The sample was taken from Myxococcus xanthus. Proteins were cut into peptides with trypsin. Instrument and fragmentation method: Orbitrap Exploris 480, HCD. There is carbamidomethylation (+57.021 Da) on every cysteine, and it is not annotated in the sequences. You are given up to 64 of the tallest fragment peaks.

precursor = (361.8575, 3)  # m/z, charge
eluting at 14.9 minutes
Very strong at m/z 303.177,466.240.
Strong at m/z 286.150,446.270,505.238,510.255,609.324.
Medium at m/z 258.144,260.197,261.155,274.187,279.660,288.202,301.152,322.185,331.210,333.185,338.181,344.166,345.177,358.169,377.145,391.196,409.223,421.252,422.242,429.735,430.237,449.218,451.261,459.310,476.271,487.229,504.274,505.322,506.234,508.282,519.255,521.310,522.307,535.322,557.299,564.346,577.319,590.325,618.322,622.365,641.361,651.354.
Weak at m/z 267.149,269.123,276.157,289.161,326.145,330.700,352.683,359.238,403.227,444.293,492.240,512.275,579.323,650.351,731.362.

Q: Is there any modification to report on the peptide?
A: No modifications to list.

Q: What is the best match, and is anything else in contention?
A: KDFGGLYQR
Reliability: 99%

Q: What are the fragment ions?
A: y2-NH3 = 286.150, b6-NH3++ = 301.152, y2 = 303.177, internal DFGG = 377.145, b3 = 391.196, y3-NH3 = 449.218, y3 = 466.240, b5-H2O = 487.229, b5 = 505.238, y4 = 579.323, a6 = 590.325, b6 = 618.322

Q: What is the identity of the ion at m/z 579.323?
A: m/z 579.323 is assigned as y4, that is, the last 4 residues (LYQR), charge 1+.

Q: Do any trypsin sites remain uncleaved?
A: Missed cleavages: 1; C-terminal to K1.

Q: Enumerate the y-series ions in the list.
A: y2, y3 and y4.